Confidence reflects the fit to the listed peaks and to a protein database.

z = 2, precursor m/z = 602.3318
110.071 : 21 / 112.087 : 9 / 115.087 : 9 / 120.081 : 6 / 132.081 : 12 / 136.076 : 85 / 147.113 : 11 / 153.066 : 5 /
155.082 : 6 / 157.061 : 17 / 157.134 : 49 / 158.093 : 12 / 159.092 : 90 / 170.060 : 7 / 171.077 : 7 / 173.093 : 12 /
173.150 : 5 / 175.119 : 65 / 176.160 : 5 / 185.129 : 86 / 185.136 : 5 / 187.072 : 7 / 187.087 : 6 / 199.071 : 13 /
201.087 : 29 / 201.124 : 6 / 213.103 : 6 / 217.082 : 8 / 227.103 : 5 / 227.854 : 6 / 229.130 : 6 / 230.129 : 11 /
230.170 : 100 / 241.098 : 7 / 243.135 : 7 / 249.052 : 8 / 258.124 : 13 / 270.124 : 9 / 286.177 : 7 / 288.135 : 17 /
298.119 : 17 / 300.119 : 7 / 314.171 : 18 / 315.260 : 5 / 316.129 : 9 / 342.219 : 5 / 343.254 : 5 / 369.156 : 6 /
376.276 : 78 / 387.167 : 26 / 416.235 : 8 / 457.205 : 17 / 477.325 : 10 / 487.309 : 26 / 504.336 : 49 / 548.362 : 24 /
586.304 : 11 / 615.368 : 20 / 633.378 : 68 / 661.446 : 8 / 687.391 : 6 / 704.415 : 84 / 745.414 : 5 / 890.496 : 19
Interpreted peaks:
a_2 157.134
imm(W) 159.092
int. AE-CO 173.093
b_2 185.129
int. AE 201.087
int. WA-CO 230.129
intact tag 230.170
int. WA 258.124
a_3 286.177
int. EW-CO 288.135
int. EW-H2O 298.119
b_3 314.171
int. EW 316.129
int. AEW-H2O 369.156
y_1 376.276
int. AEW 387.167
y_2-NH3 487.309
y_2 504.336
y_3-H2O 615.368
y_3 633.378
y_4-NH3 687.391
y_4 704.415
y_5 890.496
First choice: IAEWAEQK[TMT6plex]
Assignment confidence: very strong
Other contenders: none
Formula: C52[13C]4H87N12[15N]O16 | Intensity explained: 63% | Cleavages seen: 6 of 7 | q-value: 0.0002 | Source protein: Eukaryotic translation initiation factor 3 subunit B (eIF3b, Q0E940) | Position in protein: 646-653 | Precursor neutral mass: 1202.649 Da

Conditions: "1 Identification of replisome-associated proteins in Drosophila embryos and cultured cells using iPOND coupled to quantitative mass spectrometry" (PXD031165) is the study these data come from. The sample comes from Drosophila melanogaster. Sample details: extract: iPOND streptavidin pull-down of EdU-labelled nascent chromatin; multiplexed conditions: EdU pulse and thymidine chase replicates. Digested with trypsin. Ions fragmented via HCD.